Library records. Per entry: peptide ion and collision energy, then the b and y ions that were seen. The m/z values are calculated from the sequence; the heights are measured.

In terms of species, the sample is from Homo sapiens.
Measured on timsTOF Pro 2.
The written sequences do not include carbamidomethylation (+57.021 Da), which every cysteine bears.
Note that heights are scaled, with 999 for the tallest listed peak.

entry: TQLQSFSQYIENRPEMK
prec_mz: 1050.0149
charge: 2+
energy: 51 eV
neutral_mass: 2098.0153
msms:
- [343.198, 942, "b3"]
- [471.256, 698, "b4"]
- [504.249, 415, "y4"]
- [558.288, 735, "b5"]
- [660.350, 811, "y5"]
- [705.357, 980, "b6"]
- [774.393, 999, "y6"]
- [903.435, 500, "y7"]
- [1016.519, 462, "y8"]
- [1083.510, 575, "b9"]
- [1179.583, 594, "y9"]
- [1196.595, 679, "b10"]
- [1394.673, 631, "y11"]
- [1439.680, 961, "b12"]

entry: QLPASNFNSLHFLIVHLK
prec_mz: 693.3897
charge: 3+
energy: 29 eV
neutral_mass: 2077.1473
msms:
- [242.150, 238, "b2"]
- [397.256, 360, "y3"]
- [605.304, 161, "b11 2+"]
- [660.893, 101, "y11 2+"]
- [722.492, 85, "y6"]
- [734.427, 179, "y12 2+"]
- [791.449, 270, "y13 2+"]
- [834.965, 224, "y14 2+"]
- [869.561, 150, "y7"]
- [870.483, 175, "y15 2+"]
- [919.010, 999, "y16 2+"]
- [959.458, 150, "b9"]

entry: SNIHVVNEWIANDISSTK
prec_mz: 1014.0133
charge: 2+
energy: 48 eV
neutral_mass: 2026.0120
msms:
- [335.193, 659, "y3"]
- [452.225, 666, "b4"]
- [535.309, 709, "y5"]
- [551.294, 818, "b5"]
- [650.336, 688, "y6"]
- [650.362, 977, "b6"]
- [764.378, 890, "y7"]
- [764.405, 630, "b7"]
- [835.416, 775, "y8"]
- [893.448, 840, "b8"]
- [948.500, 138, "y9"]
- [1134.579, 999, "y10"]
- [1192.611, 536, "b10"]
- [1377.664, 695, "y12"]
- [1377.691, 152, "b12"]

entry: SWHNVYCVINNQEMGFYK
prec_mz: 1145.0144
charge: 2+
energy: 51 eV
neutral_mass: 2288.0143
msms:
- [310.176, 355, "y2"]
- [411.178, 496, "b3"]
- [514.266, 502, "y4"]
- [525.220, 325, "b4"]
- [624.289, 466, "b5"]
- [645.307, 999, "y5"]
- [774.349, 288, "y6"]
- [787.352, 582, "b6"]
- [947.383, 386, "b7"]
- [1016.451, 405, "y8"]
- [1046.451, 288, "b8"]
- [1159.535, 184, "b9"]
- [1243.578, 343, "y10"]
- [1502.677, 184, "y12"]

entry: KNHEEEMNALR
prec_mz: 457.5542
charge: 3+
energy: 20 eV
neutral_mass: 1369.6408
msms:
- [288.203, 667, "y2"]
- [359.240, 588, "y3"]
- [380.204, 569, "b3"]
- [384.170, 557, "b6 2+"]
- [449.690, 762, "b7 2+"]
- [473.283, 999, "y4"]
- [496.229, 438, "y8 2+"]
- [506.711, 952, "b8 2+"]
- [542.230, 478, "b9 2+"]
- [598.772, 719, "b10 2+"]
- [604.324, 900, "y5"]
- [621.780, 490, "y10 2+"]
- [638.289, 438, "b5"]
- [733.366, 924, "y6"]
- [767.332, 371, "b6"]
- [862.409, 419, "y7"]
- [898.372, 237, "b7"]
- [1012.415, 253, "b8"]

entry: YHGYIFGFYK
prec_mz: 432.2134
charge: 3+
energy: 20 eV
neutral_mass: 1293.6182
msms:
- [301.130, 539, "b2"]
- [310.176, 367, "y2"]
- [331.171, 656, "y5 2+"]
- [358.151, 288, "b3"]
- [457.245, 465, "y3"]
- [514.266, 999, "y4"]
- [521.214, 661, "b4"]
- [634.298, 771, "b5"]
- [661.334, 424, "y5"]
- [774.419, 210, "y6"]
- [781.367, 133, "b6"]
- [838.388, 137, "b7"]

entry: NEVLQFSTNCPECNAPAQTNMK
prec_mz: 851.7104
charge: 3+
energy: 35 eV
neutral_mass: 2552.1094
msms:
- [343.161, 364, "b3"]
- [395.200, 505, "y7 2+"]
- [456.245, 999, "b4"]
- [493.244, 479, "y4"]
- [584.304, 203, "b5"]
- [621.302, 677, "y5"]
- [680.803, 609, "y12 2+"]
- [692.340, 588, "y6"]
- [731.372, 525, "b6"]
- [789.392, 708, "y7"]
- [818.404, 411, "b7"]
- [860.429, 349, "y8"]
- [911.879, 786, "y16 2+"]
- [974.472, 390, "y9"]
- [985.414, 677, "y17 2+"]
- [1105.985, 307, "y19 2+"]
- [1134.503, 307, "y10"]
- [1193.526, 359, "b10"]
- [1360.598, 276, "y12"]

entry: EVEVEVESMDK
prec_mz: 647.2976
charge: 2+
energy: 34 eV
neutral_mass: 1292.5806
msms:
- [229.118, 191, "b2"]
- [262.140, 682, "y2"]
- [358.161, 541, "b3"]
- [393.180, 97, "y3"]
- [457.229, 172, "b4"]
- [480.212, 463, "y4"]
- [586.272, 215, "b5"]
- [609.255, 361, "y5"]
- [708.323, 999, "y6"]
- [814.383, 213, "b7"]
- [837.366, 883, "y7"]
- [901.415, 246, "b8"]
- [936.434, 834, "y8"]
- [1065.477, 380, "y9"]

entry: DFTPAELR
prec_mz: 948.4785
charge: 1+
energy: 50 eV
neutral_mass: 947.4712
msms:
- [288.203, 785, "y2"]
- [461.203, 754, "b4"]
- [585.336, 714, "y5"]
- [774.367, 459, "b7"]
- [833.452, 999, "y7"]

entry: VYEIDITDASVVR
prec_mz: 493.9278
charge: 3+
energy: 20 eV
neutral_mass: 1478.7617
msms:
- [374.203, 562, "y7 2+"]
- [430.745, 504, "y8 2+"]
- [488.259, 556, "y9 2+"]
- [620.293, 355, "b5"]
- [690.854, 271, "y12 2+"]
- [733.377, 443, "b6"]
- [747.400, 999, "y7"]
- [860.484, 414, "y8"]
- [975.511, 285, "y9"]